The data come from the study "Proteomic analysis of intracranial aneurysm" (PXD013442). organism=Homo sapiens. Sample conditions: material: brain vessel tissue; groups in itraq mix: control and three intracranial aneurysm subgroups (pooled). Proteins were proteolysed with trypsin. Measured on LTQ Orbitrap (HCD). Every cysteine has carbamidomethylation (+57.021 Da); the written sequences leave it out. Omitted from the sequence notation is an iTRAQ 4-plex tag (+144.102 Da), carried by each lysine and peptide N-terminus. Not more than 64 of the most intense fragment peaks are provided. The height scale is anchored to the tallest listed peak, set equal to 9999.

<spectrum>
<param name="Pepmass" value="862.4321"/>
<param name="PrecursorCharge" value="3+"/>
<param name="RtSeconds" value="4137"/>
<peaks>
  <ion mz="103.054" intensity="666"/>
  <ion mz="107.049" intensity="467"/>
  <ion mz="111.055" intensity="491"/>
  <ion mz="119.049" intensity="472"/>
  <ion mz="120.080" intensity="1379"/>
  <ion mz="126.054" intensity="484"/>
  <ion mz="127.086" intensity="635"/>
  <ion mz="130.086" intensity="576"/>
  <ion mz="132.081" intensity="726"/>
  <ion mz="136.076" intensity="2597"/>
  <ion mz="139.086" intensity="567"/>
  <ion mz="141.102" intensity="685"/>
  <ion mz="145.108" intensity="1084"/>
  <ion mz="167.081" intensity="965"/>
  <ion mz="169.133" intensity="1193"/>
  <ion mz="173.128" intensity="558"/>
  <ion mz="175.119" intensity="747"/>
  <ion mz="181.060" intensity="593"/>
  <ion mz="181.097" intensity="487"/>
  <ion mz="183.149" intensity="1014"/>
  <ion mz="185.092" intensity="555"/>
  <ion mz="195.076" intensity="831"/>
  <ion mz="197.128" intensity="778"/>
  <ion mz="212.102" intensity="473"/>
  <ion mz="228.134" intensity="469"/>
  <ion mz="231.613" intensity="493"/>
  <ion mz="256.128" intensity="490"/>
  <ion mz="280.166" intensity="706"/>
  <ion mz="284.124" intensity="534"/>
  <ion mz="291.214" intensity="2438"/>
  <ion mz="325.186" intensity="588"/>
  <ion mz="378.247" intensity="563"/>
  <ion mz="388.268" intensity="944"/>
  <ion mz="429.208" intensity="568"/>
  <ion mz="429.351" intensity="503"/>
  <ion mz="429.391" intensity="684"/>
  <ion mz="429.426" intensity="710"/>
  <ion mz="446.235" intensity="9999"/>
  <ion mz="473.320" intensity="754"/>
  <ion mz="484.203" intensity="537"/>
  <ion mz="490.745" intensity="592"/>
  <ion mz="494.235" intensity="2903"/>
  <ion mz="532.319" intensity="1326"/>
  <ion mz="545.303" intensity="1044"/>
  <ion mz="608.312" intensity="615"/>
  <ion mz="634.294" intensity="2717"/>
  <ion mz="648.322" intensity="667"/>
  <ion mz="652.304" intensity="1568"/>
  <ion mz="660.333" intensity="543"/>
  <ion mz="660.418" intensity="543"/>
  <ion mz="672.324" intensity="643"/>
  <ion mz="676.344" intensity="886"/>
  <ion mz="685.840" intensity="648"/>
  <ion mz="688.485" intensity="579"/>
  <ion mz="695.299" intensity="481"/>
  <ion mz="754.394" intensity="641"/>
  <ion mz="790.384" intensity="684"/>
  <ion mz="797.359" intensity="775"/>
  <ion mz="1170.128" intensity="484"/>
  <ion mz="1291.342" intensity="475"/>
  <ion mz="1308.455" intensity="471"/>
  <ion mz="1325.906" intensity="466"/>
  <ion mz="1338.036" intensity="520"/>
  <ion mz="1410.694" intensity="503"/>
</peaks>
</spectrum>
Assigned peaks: 446.235 is y4, 494.235 is b3, 634.294 is b5-H2O, 136.076 is Imm-Y, 652.304 is b5, 120.080 is Imm-F, 169.133 is int(PV-CO), 145.108 is cleaved tag, 545.303 is y5, 167.081 is int(PS-H2O), 676.344 is y6, 197.128 is int(PV), 797.359 is b6-H2O, 175.119 is y1, 790.384 is y7, 608.312 is y11^2+, 325.186 is int(NIP), 429.208 is y4-NH3, 185.092 is int(PS), 228.134 is int(IN)
Peptide: FSDASYQSINIPVTQNMVPSSR (strong)
Modified residues: only the fixed ones
Formula: C109[13C]3H177N30[15N]O37S
Monoisotopic mass: 2584.2713 Da
Bonds covered: 8 of 21
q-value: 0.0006
Order taken from the database: F1-D3, A4-S5, Y6-I11, P12-Q15, P19-S21